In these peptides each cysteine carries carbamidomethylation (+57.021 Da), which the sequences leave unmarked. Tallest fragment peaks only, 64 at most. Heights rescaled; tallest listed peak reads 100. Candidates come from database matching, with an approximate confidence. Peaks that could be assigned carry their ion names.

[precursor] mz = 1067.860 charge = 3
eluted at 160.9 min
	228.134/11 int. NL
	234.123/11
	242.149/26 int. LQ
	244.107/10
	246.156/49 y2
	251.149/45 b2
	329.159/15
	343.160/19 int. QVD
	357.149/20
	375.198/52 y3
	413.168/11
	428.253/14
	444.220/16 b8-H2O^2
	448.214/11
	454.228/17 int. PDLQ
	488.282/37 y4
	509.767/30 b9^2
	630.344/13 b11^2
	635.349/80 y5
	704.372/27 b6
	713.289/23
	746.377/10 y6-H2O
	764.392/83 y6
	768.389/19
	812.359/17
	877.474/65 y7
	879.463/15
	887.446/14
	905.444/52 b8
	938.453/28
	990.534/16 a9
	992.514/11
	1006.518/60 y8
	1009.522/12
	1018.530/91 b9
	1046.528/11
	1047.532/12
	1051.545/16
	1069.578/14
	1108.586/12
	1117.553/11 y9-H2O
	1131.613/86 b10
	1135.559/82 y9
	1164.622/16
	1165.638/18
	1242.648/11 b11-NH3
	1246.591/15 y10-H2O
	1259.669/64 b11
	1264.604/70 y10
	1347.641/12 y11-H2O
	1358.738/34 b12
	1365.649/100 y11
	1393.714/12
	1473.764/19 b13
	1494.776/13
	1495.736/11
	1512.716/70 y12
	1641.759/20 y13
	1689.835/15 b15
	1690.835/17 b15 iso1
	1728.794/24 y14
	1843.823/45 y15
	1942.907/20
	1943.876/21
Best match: LHPDLQSNLLQVDSEFTEEEIEFLEAR
Certainty: confident
Formula: C141H217N35O50
Theoretical neutral mass: 3200.5514 Da
Matched intensity: 79%
Bond coverage: 20 of 26
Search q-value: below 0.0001
Organism: Mus musculus
Order taken from the database: L1-H2, P3-Q6, S7-N8, A26-R27

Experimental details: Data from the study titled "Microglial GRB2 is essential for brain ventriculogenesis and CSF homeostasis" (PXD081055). Biological source: Mus musculus. Digestion: trypsin. Acquisition: HCD on Q Exactive Plus.